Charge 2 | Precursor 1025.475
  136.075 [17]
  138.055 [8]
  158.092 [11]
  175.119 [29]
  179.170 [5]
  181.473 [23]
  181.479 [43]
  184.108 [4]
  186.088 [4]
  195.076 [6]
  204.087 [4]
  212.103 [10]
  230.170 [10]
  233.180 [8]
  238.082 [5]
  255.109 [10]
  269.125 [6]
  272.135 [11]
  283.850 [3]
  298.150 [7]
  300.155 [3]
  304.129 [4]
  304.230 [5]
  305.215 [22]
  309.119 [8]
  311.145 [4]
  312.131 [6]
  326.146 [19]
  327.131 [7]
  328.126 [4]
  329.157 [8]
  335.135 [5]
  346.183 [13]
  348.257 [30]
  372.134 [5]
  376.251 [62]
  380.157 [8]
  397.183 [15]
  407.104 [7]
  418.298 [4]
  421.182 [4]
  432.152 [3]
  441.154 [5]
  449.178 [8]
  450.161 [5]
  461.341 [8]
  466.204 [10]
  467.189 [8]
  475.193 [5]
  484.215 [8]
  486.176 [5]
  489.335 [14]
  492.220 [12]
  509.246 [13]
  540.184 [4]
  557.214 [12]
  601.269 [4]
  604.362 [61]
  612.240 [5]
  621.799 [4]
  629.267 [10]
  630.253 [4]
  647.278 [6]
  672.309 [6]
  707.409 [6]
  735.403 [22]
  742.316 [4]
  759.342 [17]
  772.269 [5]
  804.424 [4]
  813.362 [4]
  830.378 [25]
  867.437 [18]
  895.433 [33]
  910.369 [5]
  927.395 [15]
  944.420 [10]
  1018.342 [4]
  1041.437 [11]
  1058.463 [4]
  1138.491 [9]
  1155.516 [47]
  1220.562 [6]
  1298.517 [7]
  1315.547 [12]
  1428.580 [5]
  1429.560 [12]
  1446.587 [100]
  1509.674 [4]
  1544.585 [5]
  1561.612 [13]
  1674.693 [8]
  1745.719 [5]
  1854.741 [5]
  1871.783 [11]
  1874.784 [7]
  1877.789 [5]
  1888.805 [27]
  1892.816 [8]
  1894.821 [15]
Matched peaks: Y immonium (136.075), y1-17 (158.092), y1 (175.119), int PN-28 (184.108), int NA (186.088), int PN (212.103), y2-17 (272.135), whole tag (305.215), int PNN (326.146), int YY (327.131), y3-17 (329.157), int YGN (335.135), y3 (346.183), a1 (348.257), int C(+57.02)PN (372.134), b1 (376.251), int PNNA (397.183), int DMC(+57.02) (407.104), a2 (461.341), int PNNAS (484.215), int C(+57.02)PNN (486.176), b2 (489.335), y4-17 (492.220), y4 (509.246), b3 (604.362), int PNNASY (647.278), y5 (672.309), a4 (707.409), b4 (735.403), y6-17 (742.316), y6 (759.342), y7 (830.378), a5 (867.437), b5 (895.433), y8-17 (927.395), y8 (944.420), y9-17 (1041.437), y9 (1058.463), y10-17 (1138.491), y10 (1155.516), b8 (1220.562), y11-17 (1298.517), y11 (1315.547), y12-18 (1428.580), y12-17 (1429.560), y12 (1446.587), y13-17 (1544.585), y13 (1561.612), y14 (1674.693)
Candidate peptides:
  (+304.21)-AIDMC(+57.02)PNNASYYGNR | confident
PTMs: a TMTpro tag on the N-terminus and carbamidomethylation on C5; Elemental formula: C80[13C]7H133N23[15N]2O28S2; Bond coverage: 13 of 14; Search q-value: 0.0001

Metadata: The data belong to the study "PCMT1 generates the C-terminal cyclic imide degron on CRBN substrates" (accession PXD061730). Species listed for the study: Homo sapiens and Mus musculus. Conditions of this sample: run type: fraction series; material: hippocampus; tmt channels: wild type and Crbn knockout mice (4 each); fraction: 7. Digestion was done with trypsin. Recorded with HCD fragmentation (instrument: Orbitrap Eclipse).